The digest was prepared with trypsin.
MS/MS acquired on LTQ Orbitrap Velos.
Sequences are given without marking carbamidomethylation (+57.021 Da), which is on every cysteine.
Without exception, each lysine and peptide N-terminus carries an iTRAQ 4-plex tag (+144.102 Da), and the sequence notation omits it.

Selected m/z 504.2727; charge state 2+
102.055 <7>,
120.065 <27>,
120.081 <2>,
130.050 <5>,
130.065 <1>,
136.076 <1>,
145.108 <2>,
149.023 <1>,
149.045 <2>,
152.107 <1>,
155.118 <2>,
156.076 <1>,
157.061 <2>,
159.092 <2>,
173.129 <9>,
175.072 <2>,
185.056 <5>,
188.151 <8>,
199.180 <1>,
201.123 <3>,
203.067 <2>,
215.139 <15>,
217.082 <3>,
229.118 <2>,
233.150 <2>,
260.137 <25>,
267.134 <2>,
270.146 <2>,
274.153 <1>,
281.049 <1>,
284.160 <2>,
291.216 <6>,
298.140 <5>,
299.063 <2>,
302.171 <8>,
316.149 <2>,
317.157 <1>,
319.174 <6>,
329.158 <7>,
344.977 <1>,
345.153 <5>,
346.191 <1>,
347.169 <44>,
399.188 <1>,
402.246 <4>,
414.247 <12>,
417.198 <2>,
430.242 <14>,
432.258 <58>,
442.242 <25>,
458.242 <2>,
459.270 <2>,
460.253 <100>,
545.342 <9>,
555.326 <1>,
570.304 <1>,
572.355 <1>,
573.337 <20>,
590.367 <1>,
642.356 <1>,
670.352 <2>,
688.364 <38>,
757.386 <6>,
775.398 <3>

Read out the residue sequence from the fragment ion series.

A precursor at m/z 504.2727 with charge 2+ means a neutral mass of 1006.531 Da.

For the b series, read from the N-terminus and start from a proton (1.007):
b1 260.137: +259.130 = D with the terminal +144.10
b2 347.169: +87.032 = S
b3 460.253: +113.084 = L/I
b4 573.337: +113.084 = L/I
b5 688.364: +115.027 = D
b6 775.398: +87.034 = S
Gap between the last b ion and the whole peptide (MH+, less water): 214.13 = a gap that may be L/I + T (this step gives no order)

That gives DSLLDS<gap 214.13>; these steps do not settle the rest. Read L as L or I.

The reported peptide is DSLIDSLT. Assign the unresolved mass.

- LT: calculated 214.132, observed 214.13
Peptide mass: 1006.530 Da (calculated).

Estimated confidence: very high
Annotated peaks: 120.065 = y(1); 233.150 = y(2); 260.137 = b(1); 347.169 = b(2); 460.253 = b(3); 573.337 = b(4); 688.364 = b(5); 775.398 = b(6); 102.055 = y(1)-H2O; 215.139 = y(2)-H2O; 302.171 = y(3)-H2O; 417.198 = y(4)-H2O; 329.158 = b(2)-H2O; 442.242 = b(3)-H2O; 555.326 = b(4)-H2O; 670.352 = b(5)-H2O; 757.386 = b(6)-H2O; 319.174 = a(2); 432.258 = a(3); 545.342 = a(4); 173.129 = SL-CO internal; 175.072 = DS-CO internal; 185.056 = DS-H2O internal; 201.123 = SL internal; 203.067 = DS internal; 229.118 = ID internal; 298.140 = IDS-H2O internal; 316.149 = IDS internal; 145.108 = intact tag